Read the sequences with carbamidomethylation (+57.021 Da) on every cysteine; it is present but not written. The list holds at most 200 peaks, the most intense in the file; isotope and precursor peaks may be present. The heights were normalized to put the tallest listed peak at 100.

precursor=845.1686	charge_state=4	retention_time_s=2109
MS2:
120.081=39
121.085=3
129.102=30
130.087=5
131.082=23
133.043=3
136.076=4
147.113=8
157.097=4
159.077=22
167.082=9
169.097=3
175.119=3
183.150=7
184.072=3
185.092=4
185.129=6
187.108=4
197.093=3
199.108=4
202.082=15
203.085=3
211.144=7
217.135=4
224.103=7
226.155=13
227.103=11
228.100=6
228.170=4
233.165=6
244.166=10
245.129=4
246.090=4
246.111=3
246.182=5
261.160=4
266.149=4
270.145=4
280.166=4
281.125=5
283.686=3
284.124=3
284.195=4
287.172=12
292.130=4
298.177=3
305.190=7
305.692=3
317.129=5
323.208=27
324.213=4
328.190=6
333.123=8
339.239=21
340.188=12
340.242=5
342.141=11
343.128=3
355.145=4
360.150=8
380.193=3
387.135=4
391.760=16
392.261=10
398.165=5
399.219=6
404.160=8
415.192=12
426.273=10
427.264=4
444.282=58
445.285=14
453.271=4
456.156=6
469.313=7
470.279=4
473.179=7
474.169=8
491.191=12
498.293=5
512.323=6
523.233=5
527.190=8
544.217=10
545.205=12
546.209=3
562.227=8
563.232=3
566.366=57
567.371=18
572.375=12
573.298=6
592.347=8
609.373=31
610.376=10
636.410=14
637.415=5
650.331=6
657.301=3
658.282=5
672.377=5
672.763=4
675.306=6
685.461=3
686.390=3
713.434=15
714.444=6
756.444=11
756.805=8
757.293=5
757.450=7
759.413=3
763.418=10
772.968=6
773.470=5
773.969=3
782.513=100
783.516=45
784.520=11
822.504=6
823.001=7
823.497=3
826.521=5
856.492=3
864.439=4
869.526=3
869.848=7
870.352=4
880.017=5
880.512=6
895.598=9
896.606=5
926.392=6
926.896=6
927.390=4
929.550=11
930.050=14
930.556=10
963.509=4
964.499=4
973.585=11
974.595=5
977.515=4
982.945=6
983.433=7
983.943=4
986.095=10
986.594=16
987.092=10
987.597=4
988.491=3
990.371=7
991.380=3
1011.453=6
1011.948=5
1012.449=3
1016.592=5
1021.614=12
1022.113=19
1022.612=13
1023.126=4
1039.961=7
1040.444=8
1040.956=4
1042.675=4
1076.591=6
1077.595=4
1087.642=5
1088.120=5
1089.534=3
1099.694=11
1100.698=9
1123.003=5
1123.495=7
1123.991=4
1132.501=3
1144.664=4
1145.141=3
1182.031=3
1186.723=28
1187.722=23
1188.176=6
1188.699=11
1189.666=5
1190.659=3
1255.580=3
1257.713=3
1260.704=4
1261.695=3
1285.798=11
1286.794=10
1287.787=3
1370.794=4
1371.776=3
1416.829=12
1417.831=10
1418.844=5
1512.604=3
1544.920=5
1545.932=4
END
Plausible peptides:
1. SCDKTHTCPPCPAPELLGGPSVFLFPPK(carb)PK (confidence 0.50)
2. anything else (confidence 0.50)
Identified fragments: 147.113 y1, 244.166 y2, 512.323 y4, 609.373 y5, 305.190 y5++, 756.444 y6, 869.526 y7, 1016.592 y8, 491.191 b4, 990.371 b8, 544.217 b9++, 672.763 b11++, 1512.604 b13, 756.805 b13++, 869.848 b15++, 926.392 b16++, 982.945 b17++, 1011.453 b18++, 1039.961 b19++, 129.102 y1-H2O, 130.087 y1-NH3, 226.155 y2-H2O, 592.347 y5-NH3, 473.179 b4-H2O, 474.169 b4-NH3, 1123.003 b21-H2O++, 1123.495 b21-NH3++, 120.081 Imm-F, 133.043 Imm-C(cam), 121.085 Imm-F isotope, 305.692 y5++ isotope, 610.376 y5 isotope, 757.450 y6 isotope, 870.352 b15++ isotope, 926.896 b16++ isotope, 927.390 b16++ 2nd isotope, 991.380 b8 isotope, 1011.948 b18++ isotope, 1012.449 b18++ 2nd isotope, 1123.991 b21-NH3++ isotope

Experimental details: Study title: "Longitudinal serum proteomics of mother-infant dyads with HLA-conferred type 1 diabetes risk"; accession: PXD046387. Species sampled: Homo sapiens. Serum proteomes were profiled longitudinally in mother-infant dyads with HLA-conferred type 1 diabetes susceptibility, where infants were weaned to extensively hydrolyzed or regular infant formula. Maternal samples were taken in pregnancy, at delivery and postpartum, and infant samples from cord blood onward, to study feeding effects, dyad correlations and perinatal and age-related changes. Experimental condition: material: serum; clinical group: HLA-conferred type 1 diabetes risk. The digest was prepared with trypsin. Mass spectrometer Q Exactive HF, fragmentation HCD.